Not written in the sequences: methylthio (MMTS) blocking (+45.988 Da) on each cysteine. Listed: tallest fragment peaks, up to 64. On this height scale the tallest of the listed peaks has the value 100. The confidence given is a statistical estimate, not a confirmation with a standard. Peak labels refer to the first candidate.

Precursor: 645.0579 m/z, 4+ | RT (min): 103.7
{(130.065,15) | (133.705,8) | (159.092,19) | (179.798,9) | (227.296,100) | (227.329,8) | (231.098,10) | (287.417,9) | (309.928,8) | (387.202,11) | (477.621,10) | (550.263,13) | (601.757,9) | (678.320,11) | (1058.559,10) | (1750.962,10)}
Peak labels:
W immonium: 159.092
b2: 231.098
y3: 387.202
y4: 550.263
y5: 678.320
Proposed sequence: TEEDILLREELDGWAEQYPDR
ID confidence: possible, 60%

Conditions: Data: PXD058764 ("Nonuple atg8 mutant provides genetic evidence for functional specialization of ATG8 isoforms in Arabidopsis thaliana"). The sample comes from Arabidopsis thaliana. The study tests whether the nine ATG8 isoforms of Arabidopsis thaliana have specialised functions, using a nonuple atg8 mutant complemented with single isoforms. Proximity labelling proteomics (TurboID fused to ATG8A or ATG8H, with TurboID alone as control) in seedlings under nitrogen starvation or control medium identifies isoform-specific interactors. Conditions of this sample: strain: Col-0; material: seedlings, 7-day-old; extract: streptavidin pull-down of biotinylated proteins, on-bead trypsin digest. Digestion was done with trypsin. Mass spectrometer Orbitrap Exploris 480, fragmentation HCD.